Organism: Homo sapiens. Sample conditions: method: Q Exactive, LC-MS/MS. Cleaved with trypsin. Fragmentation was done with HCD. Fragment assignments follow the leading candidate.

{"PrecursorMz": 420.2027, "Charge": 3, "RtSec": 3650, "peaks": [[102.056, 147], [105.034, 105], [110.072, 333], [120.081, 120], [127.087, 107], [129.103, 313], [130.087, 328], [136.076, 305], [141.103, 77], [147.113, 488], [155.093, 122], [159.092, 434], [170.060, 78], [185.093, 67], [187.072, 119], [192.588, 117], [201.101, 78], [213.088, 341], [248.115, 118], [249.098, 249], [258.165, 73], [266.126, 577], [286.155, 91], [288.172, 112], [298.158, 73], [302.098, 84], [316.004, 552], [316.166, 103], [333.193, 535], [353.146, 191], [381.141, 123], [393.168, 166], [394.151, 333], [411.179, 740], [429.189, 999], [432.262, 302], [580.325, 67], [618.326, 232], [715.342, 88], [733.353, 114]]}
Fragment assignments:
ion	m/z
y1	147.113
y2	333.193
y3	432.262
y5	618.326
y6	733.353
b2	266.126
b3	429.189
y1-18	129.103
y1-17	130.087
y2-17	316.166
y6-18	715.342
b2-18	248.115
b2-17	249.098
b3-18	411.179
int(PD-28)	185.093
int(GE)	187.072
int(PD)	213.088
int(VW)	286.155
int(DGE)	302.098
immonium E	102.056
immonium H	110.072
immonium Y	136.076
immonium W	159.092
Ranked matches:
- HQYPDGEVWK (99%)
Mods: none; Chemical formula: C58H79N15O17; Calculated mass: 1257.5778 Da; Error: +6.7 ppm; Explained intensity: 74%; Bonds covered: 7 of 9; Source protein: Mitochondrial enolase superfamily member 1 (ENOSF1, Q7L5Y1); Species: Homo sapiens; Stretches of unproven order: H1-Q2, G6-E7